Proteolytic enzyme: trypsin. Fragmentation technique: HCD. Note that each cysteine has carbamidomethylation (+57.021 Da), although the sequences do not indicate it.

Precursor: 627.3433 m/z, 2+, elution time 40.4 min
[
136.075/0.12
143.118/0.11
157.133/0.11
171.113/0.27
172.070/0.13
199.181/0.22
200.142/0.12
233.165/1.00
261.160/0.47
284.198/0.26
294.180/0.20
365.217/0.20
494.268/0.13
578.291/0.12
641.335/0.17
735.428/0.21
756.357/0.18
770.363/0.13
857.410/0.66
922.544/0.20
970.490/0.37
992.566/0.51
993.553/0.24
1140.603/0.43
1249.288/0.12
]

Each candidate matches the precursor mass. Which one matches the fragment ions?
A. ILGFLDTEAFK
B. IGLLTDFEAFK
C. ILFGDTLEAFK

Best fit: B
b and y ion matches: 6 for A, 10 for B and 4 for C.

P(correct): 99%
Fragment ions: 143.118 [a(2)] | 171.113 [b(2)] | 284.198 [b(3)] | 294.180 [y(2)] | 365.217 [y(3)] | 494.268 [y(4)] | 641.335 [y(5)] | 756.357 [y(6)] | 857.410 [y(7)] | 970.490 [y(8)] | 1140.603 [y(10)]